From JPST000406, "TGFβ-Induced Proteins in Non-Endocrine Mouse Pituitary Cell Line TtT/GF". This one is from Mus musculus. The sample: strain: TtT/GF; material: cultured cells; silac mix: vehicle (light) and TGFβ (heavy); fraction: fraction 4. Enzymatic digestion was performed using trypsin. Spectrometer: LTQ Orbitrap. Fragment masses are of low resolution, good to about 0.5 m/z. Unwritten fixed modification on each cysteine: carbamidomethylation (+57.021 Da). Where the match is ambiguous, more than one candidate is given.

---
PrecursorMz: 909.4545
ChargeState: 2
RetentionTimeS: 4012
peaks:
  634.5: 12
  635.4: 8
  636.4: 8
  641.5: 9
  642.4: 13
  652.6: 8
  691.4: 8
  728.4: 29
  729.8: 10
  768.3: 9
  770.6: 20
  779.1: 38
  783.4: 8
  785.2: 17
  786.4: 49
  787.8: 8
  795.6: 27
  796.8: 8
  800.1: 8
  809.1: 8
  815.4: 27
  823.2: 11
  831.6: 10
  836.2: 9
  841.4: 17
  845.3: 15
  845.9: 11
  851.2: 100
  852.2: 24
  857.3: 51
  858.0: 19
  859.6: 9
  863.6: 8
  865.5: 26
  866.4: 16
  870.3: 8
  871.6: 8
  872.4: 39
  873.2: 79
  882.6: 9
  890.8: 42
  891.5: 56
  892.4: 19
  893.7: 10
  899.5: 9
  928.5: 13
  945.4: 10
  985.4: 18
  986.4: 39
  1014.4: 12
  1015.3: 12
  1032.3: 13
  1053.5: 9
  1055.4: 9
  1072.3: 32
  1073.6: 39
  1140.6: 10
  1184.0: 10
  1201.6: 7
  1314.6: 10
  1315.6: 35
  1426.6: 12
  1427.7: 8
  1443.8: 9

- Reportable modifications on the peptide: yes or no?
  Yes. Mods: a heavy SILAC label on K16.

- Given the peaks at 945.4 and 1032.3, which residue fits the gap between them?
  gap=86.9; residue=serine (S); residue mass=87.0

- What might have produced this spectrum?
  FLLENQSLSGSCESLK(+6) (prob. 99%)

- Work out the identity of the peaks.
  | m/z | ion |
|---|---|
| 642.4 | y5+ |
| 728.4 | b6-NH3+ |
| 768.3 | y7-H2O+ |
| 786.4 | y7+ |
| 815.4 | b7-NH3+ |
| 873.2 | y8+ |
| 928.5 | b8-NH3+ |
| 945.4 | b8+ |
| 986.4 | y9+ |
| 1032.3 | b9+ |
| 1055.4 | y10-H2O+ |
| 1073.6 | y10+ |
| 1201.6 | y11+ |
| 1315.6 | y12+ |
| 1426.6 | y13-H2O+ |

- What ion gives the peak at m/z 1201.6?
  At m/z 1201.6: y11+, corresponding to the last 11 residues (QSLSGSCESLK), charge 1+.

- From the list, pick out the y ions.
  y5, y7, y8, y9, y10, y11 and y12.

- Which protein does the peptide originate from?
  Golgb1 protein (Golgb1, B2RWW2), residues 1547 to 1562.